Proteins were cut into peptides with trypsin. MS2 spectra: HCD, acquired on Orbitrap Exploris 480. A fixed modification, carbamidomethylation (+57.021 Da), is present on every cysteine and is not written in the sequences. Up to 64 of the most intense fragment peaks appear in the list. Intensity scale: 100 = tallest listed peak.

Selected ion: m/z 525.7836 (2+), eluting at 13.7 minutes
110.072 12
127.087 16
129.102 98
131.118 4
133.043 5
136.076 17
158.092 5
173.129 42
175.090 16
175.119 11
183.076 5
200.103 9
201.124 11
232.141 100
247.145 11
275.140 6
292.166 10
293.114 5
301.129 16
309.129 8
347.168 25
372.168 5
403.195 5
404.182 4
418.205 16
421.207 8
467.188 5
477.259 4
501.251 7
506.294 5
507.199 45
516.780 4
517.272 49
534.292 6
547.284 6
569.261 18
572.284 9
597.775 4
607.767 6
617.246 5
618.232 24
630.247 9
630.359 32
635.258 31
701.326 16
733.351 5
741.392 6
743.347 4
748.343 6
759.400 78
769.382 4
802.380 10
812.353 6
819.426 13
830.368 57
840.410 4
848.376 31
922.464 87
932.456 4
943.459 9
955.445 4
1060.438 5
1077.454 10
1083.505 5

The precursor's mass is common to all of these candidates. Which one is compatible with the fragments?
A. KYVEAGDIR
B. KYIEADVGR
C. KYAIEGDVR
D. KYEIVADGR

Answer D: KYEIVADGR. A count of matched b and y ions gives 4 for A, 8 for B, 4 for C and 12 for D.

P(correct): 0.99
Peaks accounted for: {"y2": 232.141, "y8": 922.464, "y7": 759.400, "y5": 517.272, "y6": 630.359, "y3": 347.168, "imm(Y)": 136.076, "y4": 418.205, "b7": 819.426, "y1": 175.119, "b2": 292.166, "b3": 421.207, "b4": 534.292, "y7-H2O": 741.392, "b2-NH3": 275.140, "int. YE": 293.114, "b3-H2O": 403.195, "y1-NH3": 158.092, "a4": 506.294, "b3-NH3": 404.182, "precursor-H2O^2": 516.780}